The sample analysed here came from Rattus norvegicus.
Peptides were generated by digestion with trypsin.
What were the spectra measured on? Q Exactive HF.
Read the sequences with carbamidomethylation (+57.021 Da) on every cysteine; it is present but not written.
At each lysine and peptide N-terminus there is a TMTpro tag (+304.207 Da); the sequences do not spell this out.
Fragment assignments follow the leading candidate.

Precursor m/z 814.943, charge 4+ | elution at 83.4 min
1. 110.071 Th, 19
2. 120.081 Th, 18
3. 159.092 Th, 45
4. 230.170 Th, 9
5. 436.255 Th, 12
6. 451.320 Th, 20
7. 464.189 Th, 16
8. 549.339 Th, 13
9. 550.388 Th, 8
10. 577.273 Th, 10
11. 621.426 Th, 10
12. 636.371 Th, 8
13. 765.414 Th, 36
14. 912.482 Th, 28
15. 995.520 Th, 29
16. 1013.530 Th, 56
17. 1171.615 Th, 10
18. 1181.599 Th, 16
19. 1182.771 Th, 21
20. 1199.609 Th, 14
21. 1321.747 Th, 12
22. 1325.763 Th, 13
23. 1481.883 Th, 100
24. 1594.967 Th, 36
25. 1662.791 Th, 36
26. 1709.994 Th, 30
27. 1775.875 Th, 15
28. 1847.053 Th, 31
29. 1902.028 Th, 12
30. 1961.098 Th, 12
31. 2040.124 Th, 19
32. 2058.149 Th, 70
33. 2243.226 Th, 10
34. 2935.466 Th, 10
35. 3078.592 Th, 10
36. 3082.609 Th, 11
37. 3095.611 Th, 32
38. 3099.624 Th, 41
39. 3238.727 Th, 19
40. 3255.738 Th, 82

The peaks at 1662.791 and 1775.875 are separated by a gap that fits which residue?
They sit 113.084 apart, and that matches leucine or isoleucine (L/I) (residue mass 113.084).

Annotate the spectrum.
451.320 y1
550.388 y2
621.426 y3
1182.771 y5
1481.883 y8
1594.967 y9
1709.994 y10
1847.053 y11
1961.098 y12
2058.149 y13
436.255 b1
549.339 b2
636.371 b3
765.414 b4
912.482 b5
1013.530 b6
1199.609 b7
1662.791 b11
1775.875 b12
2040.124 y13-H2O
995.520 b6-H2O
1181.599 b7-H2O
1171.615 a7
464.189 internal PNHD
577.273 internal PNHDL
110.071 imm H
120.081 imm F
159.092 imm W

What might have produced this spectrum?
{"MISEFTWPNHDLPSDKEAVK": 0.99}

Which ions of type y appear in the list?
y1, y2, y3, y5, y8, y9, y10, y11, y12 and y13.

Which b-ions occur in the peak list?
b1, b2, b3, b4, b5, b6, b7, b11 and b12.

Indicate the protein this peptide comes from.
Unconventional myosin-Id (Myo1d, Q63357), residues 641 to 660.